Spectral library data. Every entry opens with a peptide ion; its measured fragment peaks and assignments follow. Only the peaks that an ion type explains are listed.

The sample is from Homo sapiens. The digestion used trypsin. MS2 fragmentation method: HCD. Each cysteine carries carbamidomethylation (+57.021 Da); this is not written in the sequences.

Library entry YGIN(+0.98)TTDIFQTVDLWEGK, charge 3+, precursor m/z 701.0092
101.071  12% [imm Q]; 102.055  6% [imm E]; 120.081  100% [imm F]; 129.102  32% [y1-H2O]; 130.086  9% [y1-NH3]
136.075  41% [imm Y]; 147.112  14% [y1]; 159.091  38% [imm W]; 186.124  8% [y2-H2O]; 187.108  4% [y2-NH3]
204.134  18% [y2]; 221.092  7% [b2]; 286.140  4% [int. GIN(+0.98)]; 300.118  6% [int. N(+0.98)TT-H2O]; 315.164  15% [y3-H2O]
316.150  5% [y3-NH3]; 318.128  4% [int. N(+0.98)TT]; 333.176  11% [y3]; 415.197  3% [int. DLW]; 432.177  3% [b4-NH3]
433.154  7% [int. N(+0.98)TTD]; 449.205  6% [b4]; 519.253  13% [y4]; 632.335  8% [y5]; 747.367  15% [y6]
766.321  9% [b7]; 846.428  7% [y7]; 947.477  8% [y8]; 1058.519  4% [y9-NH3]
P(correct): 0.98

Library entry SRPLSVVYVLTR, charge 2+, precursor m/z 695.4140
112.087  3% [imm R-NH3]; 136.076  20% [imm Y]; 173.129  2% [int. LS-CO]; 175.119  32% [y1]; 183.150  6% [int. PL-CO]
197.128  3% [int. LT-H2O]; 201.125  3% [int. LS]; 211.144  7% [int. PL]; 215.140  3% [int. LT]; 227.114  62% [b2-NH3]
244.141  61% [b2]; 259.140  7% [y2-NH3]; 276.165  3% [y2]; 372.226  9% [y3-NH3]; 389.251  2% [y3]
451.760  6% [b8++]; 501.294  3% [b9++]; 564.841  3% [y10-H2O++]; 573.852  17% [y10++]; 640.381  2% [b6]
643.387  2% [y11-NH3++]; 651.891  2% [y11++]; 686.406  16% [parent-H2O++]; 739.445  8% [b7]; 750.448  7% [y6]
849.516  3% [y7]; 902.505  8% [b8]; 936.553  16% [y8]; 1001.585  11% [b9]; 1049.634  2% [y9]
1114.662  8% [b10]; 1146.689  100% [y10]; 1215.705  13% [b11]
P(correct): 0.99

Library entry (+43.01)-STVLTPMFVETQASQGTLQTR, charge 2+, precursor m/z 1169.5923
175.119  17% [y1]; 201.106  7% [int. PM-CO]; 201.124  7% [int. TV]; 214.082  38% [b2-H2O]; 215.138  16% [int. LT]
229.100  13% [int. PM]; 232.093  8% [b2]; 258.156  34% [y2-H2O]; 276.167  9% [y2]; 303.166  15% [a3]
313.150  53% [b3-H2O]; 314.207  4% [int. TVL]; 331.161  100% [b3]; 376.168  18% [int. PMF]; 404.225  9% [y3]
415.257  4% [int. TVLT]; 444.244  41% [b4]; 475.238  9% [int. PMFV]; 527.286  4% [b5-H2O]; 545.290  14% [b5]
600.348  11% [y5-H2O]; 604.281  6% [int. PMFVE]; 624.339  4% [b6-H2O]; 657.366  4% [y6-H2O]; 675.380  7% [y6]
803.436  7% [y7]; 872.459  5% [y8-H2O]; 873.460  5% [y8-H2O M+1]; 890.470  14% [y8]; 961.501  14% [y9]
1089.570  10% [y10]; 1172.601  6% [y11-H2O]; 1190.604  15% [y11]; 1301.648  8% [y12-H2O]; 1319.656  23% [y12]
1400.726  7% [y13-H2O]; 1418.721  21% [y13]; 1547.775  5% [y14-H2O]; 1565.799  18% [y14]; 1696.842  6% [y15]
1775.866  37% [y16-H2O]; 1793.883  71% [y16]; 1876.939  12% [y17-H2O]; 1894.934  11% [y17]
P(correct): 0.99

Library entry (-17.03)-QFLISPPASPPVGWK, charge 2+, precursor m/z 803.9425
130.087  3% [y1-NH3]; 141.103  2% [int. PA-CO]; 147.113  5% [y1]; 157.098  15% [int. VG]; 159.092  3% [imm W]
167.119  2% [int. PP-CO]; 169.098  4% [int. PA]; 173.129  1% [int. IS-CO]; 183.114  3% [int. IS-H2O]; 185.093  10% [int. SP]
195.114  3% [int. PP]; 201.124  19% [int. IS]; 256.131  2% [int. PAS]; 264.135  2% [int. SPP-H2O]; 266.152  7% [int. PPA]
282.146  3% [int. SPP]; 294.183  3% [int. PPV]; 296.199  6% [int. LIS-H2O]; 314.209  11% [int. LIS]; 333.194  2% [y2]
344.199  12% [a3]; 351.206  1% [int. PPVG]; 353.184  15% [int. SPPA]; 372.194  43% [b3]; 390.216  9% [y3]
450.236  1% [int. PPASP]; 457.283  17% [a4]; 469.761  21% [y9++]; 485.278  10% [b4]; 509.287  3% [y10-H2O++]
518.288  89% [y10++]; 537.285  4% [int. PPVGW]; 554.302  9% [b5-H2O]; 561.803  3% [y11++]; 572.312  22% [b5]
586.337  6% [y5]; 683.391  64% [y6]; 752.412  2% [y7-H2O]; 770.423  21% [y7]; 841.459  10% [y8]
907.469  5% [b9-NH3]; 920.503  1% [y9-H2O]; 938.514  49% [y9]; 1017.560  7% [y10-H2O]; 1035.568  100% [y10]
1104.594  3% [y11-H2O]; 1122.601  40% [y11]
P(correct): 0.99